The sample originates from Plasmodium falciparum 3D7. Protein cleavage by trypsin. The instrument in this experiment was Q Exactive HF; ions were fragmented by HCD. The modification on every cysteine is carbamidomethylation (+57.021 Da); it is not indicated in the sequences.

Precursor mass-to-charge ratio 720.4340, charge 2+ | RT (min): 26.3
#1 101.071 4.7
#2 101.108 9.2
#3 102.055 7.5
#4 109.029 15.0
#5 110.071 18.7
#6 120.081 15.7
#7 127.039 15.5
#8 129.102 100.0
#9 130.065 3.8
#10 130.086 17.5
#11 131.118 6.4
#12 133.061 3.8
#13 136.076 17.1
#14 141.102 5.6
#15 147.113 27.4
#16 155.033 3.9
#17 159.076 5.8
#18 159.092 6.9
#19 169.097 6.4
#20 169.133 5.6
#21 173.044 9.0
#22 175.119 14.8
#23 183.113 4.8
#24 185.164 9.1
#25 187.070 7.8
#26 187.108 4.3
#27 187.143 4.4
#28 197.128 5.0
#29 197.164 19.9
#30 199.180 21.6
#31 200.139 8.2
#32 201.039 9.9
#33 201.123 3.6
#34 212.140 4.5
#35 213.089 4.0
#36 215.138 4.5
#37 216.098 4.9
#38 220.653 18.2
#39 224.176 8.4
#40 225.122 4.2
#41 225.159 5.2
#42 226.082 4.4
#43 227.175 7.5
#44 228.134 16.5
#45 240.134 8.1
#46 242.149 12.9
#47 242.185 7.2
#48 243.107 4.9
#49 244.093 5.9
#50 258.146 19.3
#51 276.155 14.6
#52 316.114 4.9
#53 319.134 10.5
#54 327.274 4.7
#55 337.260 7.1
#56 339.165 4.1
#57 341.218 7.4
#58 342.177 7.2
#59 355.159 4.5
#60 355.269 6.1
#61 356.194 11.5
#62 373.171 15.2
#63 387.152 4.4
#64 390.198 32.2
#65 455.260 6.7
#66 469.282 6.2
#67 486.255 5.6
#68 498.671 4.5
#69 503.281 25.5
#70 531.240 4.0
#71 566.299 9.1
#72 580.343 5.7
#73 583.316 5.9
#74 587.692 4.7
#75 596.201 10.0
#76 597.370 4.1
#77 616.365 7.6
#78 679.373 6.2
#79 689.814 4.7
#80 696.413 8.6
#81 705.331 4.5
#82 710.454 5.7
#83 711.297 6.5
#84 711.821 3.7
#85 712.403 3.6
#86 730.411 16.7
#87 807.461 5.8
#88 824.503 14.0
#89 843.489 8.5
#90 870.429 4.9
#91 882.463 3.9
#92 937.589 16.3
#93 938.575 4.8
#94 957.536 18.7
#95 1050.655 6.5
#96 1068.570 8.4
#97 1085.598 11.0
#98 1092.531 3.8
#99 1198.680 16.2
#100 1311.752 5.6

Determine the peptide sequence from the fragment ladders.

The precursor appears at m/z 720.4340 with charge 2+; its neutral mass is 1438.853 Da.

The y-ion series, read from the C-terminus, with a start of 19.018 (water plus a proton):
y1 147.113: +128.095 = K
y2 276.155: +129.042 = E
y3 390.198: +114.043 = N
y4 503.281: +113.083 = L/I
y5 616.365: +113.084 = L/I
y6 730.411: +114.046 = N
y7 843.489: +113.078 = L/I
y8 957.536: +114.047 = N
y9 1085.598: +128.062 = Q
y10 1198.680: +113.082 = L/I
y11 1311.752: +113.072 = L/I
The last y ion falls 128.11 short of MH+, which corresponds to K

b-ion ladder, read starting at the N-terminus, from a single proton (1.007):
b2 242.185: +241.178 = a gap that fits K + L/I (order open)
b3 355.269: +113.084 = L/I
b5 597.370: +242.101 = a gap that fits N + Q (order open)
b6 710.454: +113.084 = L/I
b7 824.503: +114.049 = N
b8 937.589: +113.086 = L/I
b9 1050.655: +113.066 = L/I
Spacing between the final b ion and MH+ minus water: 371.20 = an open gap

KLLQNINILNEK, calculated mass 1438.851 Da, is the peptide that was matched. Caveat: nothing in these steps tells L from I.

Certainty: 99%
Peak labels:
y1: 147.113
y2: 276.155
y3: 390.198
y4: 503.281
y5: 616.365
y6: 730.411
y7: 843.489
y8: 957.536
y9: 1085.598
y10: 1198.680
y11: 1311.752
b2: 242.185
b3: 355.269
b5: 597.370
b6: 710.454
b7: 824.503
b8: 937.589
b9: 1050.655
y1-H2O: 129.102
y1-NH3: 130.086
y2-H2O: 258.146
y3-NH3: 373.171
y4-NH3: 486.255
y6-H2O: 712.403
y9-NH3: 1068.570
b2-H2O: 224.176
b2-NH3: 225.159
b3-H2O: 337.260
b5-NH3: 580.343
b7-NH3: 807.461
a1: 101.108
a3: 327.274
internal INI: 341.218
internal NIN: 342.177
internal LQN: 356.194
internal NINI: 455.260
imm Q: 101.071
imm E: 102.055